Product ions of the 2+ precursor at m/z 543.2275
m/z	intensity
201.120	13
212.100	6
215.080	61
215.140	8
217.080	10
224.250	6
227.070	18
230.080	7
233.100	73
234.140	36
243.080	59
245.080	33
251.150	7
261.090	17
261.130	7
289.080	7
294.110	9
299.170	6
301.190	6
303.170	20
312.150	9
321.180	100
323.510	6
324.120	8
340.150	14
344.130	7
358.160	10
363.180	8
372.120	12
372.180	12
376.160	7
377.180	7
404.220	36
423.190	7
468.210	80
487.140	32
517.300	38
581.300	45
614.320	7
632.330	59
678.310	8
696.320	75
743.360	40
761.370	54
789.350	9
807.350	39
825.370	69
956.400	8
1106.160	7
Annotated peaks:
| m/z | ion |
|---|---|
| 321.180 | y_3 +SSK |
| 468.210 | y_4 +M[+15.9949] |
| 581.300 | y_5 +L |
| 696.320 | y_6 +D |
| 825.370 | y_7 +E |
| 956.400 | y_8 +M |
| 261.090 | b_2 +EM |
| 303.170 | y_3-H2O |
| 517.300 | y_5-CH4SO |
| 678.310 | y_6-H2O |
| 340.150 | y_6-NH3^2 |
| 761.370 | y_7-CH4SO |
| 807.350 | y_7-H2O |
| 243.080 | b_2-H2O |
| 372.120 | b_3-H2O |
| 487.140 | b_4-H2O |
| 233.100 | a_2 |
| 358.160 | internal EDL |
Potential peptides: {"EMEDLM[+15.9949]SSK": "99%"}
Formula: C42H72N10O19S2
Monoisotopic mass: 1084.4417 Da
Mass error: -1.1 ppm
Taxon: Rattus norvegicus
Cleavage: one end was not made by the enzyme
Order not shown by the fragments: S7-K9

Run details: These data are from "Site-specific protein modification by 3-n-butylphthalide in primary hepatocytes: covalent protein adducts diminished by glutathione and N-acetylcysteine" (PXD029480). Sample from Rattus norvegicus. Enzyme: trypsin. The instrument was Q Exactive HF-X.